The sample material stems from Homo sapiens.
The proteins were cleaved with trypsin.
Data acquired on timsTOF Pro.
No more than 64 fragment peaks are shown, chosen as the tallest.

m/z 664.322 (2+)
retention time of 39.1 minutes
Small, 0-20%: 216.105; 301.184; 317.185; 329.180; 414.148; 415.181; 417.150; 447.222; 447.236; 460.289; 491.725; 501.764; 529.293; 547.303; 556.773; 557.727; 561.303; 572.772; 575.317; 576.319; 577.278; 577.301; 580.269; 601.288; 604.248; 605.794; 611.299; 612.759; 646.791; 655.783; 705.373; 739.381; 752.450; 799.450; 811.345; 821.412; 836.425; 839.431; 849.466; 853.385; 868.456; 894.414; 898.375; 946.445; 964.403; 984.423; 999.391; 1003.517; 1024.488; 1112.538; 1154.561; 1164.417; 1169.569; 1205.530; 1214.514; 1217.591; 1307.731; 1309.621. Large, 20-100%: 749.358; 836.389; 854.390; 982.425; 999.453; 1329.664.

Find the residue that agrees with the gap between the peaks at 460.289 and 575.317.
Observed 115.028, residue mass 115.027, matched to aspartate (D).

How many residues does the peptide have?
Residues: 12.

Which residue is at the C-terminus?
R = arginine.

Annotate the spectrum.
460.289 [y4], 575.317 [y5 +D], 749.358 [y6 +C[Propionamide]], 836.389 [y7 +S], 999.453 [y8 +Y], 1112.538 [y9 +L], 556.773 [y9²⁺], 1169.569 [y10 +G], 329.180 [b4], 982.425 [y8-NH3], 491.725 [y8-NH3²⁺], 301.184 [a4]

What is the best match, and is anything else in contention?
TGGLYSC[Propionamide]DITAR
Match probability: 99%
Other candidates: none

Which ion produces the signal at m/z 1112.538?
m/z 1112.538: y9, the last 9 residues (LYSCDITAR), charge 1+.

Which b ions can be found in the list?
b4.

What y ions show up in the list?
y4, y5, y6, y7, y8, y9 and y10.